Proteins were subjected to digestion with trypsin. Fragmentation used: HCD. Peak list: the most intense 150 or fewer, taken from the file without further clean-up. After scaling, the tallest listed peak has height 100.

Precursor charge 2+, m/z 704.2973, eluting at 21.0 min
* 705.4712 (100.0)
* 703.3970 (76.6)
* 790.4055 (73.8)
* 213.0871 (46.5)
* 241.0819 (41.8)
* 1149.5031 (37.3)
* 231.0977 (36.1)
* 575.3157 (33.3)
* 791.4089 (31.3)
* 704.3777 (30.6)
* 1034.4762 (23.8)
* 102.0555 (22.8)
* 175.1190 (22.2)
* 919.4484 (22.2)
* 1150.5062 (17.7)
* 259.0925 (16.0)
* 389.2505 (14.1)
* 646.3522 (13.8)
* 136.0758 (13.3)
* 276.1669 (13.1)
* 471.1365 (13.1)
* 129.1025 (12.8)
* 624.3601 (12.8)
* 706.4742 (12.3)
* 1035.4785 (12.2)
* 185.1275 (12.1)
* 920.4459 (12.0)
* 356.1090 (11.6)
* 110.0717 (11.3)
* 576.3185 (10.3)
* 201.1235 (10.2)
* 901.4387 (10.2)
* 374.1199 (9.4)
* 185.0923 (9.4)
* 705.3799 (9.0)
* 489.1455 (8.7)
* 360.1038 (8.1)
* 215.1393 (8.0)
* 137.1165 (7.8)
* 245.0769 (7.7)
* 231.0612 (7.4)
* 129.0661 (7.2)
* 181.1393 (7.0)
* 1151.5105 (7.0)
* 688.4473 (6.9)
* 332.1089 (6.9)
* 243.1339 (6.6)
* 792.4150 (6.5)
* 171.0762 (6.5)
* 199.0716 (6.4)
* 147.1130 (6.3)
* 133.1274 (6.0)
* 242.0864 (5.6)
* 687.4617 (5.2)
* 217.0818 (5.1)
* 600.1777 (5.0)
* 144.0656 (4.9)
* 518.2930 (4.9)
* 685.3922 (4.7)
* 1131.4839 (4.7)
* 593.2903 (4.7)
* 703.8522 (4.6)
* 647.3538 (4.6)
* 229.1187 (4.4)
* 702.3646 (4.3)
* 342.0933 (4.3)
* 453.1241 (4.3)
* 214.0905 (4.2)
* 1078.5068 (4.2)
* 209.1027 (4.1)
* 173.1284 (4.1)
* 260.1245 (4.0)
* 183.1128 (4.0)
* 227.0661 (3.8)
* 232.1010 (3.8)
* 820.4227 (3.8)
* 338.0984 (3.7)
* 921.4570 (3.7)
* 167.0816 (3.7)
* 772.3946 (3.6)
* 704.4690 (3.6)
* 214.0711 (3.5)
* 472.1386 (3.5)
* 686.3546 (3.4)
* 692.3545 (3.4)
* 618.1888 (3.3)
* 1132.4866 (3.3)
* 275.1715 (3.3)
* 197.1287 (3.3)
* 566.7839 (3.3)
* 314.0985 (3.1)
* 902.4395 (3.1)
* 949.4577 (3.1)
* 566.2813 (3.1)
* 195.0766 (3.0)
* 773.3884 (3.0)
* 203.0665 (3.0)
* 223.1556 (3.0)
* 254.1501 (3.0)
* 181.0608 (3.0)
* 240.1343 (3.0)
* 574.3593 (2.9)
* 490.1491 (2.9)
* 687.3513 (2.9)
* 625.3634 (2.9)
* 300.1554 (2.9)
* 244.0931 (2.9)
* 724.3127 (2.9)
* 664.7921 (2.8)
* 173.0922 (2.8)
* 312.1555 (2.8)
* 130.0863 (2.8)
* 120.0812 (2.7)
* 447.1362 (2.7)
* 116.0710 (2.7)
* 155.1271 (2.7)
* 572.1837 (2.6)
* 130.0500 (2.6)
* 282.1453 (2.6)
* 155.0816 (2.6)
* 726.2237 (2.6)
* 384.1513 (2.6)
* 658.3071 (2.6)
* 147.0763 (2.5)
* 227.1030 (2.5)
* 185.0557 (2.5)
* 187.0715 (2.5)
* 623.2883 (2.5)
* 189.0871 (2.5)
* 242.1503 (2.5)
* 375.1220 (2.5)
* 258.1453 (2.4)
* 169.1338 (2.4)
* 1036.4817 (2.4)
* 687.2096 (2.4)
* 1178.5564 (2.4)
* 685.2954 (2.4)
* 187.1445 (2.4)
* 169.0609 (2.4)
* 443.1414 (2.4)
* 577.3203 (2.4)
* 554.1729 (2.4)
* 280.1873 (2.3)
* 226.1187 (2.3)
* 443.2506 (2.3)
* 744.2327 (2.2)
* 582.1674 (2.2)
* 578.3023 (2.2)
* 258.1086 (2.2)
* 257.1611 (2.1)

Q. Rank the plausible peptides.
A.
1. [Acetyl]-SEDDESGAGELTR | 99%

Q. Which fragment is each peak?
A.
102.0555	a1
129.0661	int. GA
130.0500	b1
169.0609	int. GE-H2O
175.1190	y1
187.0715	int. GE
187.1445	int. LT-CO
189.0871	int. ES-CO
197.1287	int. LT-H2O
199.0716	int. ES-H2O
203.0665	int. DD-CO
215.1393	int. LT
217.0818	int. ES
227.0661	int. ED-H2O
231.0612	int. DD
231.0977	a2
232.1010	a2 isotope
241.0819	b2-H2O
242.0864	b2-H2O isotope
243.1339	int. EL
245.0769	int. ED
258.1086	int. AGE
259.0925	b2
276.1669	y2
282.1453	int. GEL-H2O
300.1554	int. GEL
314.0985	int. DES-H2O
332.1089	int. DES
342.0933	int. EDD-H2O
356.1090	b3-H2O
360.1038	int. EDD
374.1199	b3
375.1220	b3 isotope
389.2505	y3
447.1362	int. DDES
471.1365	b4-H2O
472.1386	b4-H2O isotope
489.1455	b4
490.1491	b4 isotope
518.2930	y4
575.3157	y5
576.3185	y5 isotope
577.3203	y5 2nd isotope
600.1777	b5-H2O
618.1888	b5
646.3522	y6
647.3538	y6 isotope
687.2096	b6-H2O
744.2327	b7-H2O
772.3946	y8-H2O
790.4055	y8
791.4089	y8 isotope
792.4150	y8 2nd isotope
901.4387	y9-H2O
902.4395	y9-H2O isotope
919.4484	y9
920.4459	y9 isotope
921.4570	y9 2nd isotope
1034.4762	y10
1035.4785	y10 isotope
1036.4817	y10 2nd isotope
1131.4839	y11-H2O
1132.4866	y11-H2O isotope
1149.5031	y11
1150.5062	y11 isotope
1151.5105	y11 2nd isotope

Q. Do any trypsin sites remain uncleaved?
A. Missed sites: 0.

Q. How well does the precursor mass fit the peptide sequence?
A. Theory gives m/z 704.2971; the error is then +0.2 ppm.